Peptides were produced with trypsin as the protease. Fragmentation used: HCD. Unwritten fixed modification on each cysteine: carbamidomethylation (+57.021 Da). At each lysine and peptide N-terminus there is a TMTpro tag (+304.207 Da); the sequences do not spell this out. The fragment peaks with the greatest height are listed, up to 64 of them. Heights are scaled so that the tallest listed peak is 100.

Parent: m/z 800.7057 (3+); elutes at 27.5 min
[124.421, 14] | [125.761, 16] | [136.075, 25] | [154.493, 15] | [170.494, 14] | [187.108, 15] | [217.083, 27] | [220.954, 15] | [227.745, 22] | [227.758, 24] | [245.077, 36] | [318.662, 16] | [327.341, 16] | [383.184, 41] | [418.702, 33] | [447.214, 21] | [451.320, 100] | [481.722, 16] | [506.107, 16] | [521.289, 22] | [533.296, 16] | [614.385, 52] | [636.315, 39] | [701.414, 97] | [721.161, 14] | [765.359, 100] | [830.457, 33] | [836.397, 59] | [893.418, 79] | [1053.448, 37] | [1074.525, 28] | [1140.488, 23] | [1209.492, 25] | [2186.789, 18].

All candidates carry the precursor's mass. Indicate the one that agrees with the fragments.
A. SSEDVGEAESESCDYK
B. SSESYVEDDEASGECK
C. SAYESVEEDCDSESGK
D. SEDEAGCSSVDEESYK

Candidate D: SEDEAGCSSVDEESYK.

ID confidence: confident
Ions assigned: 765.359 [b4], 451.320 [y1], 701.414 [y3], 893.418 [b6], 836.397 [b5], 614.385 [y2], 636.315 [b3], 1053.448 [b7], 245.077 [int ED], 830.457 [y4], 1074.525 [y6], 217.083 [int ES], 136.075 [immonium Y], 1209.492 [b9-H2O], 1140.488 [b8], 521.289 [b2], 187.108 [int SV]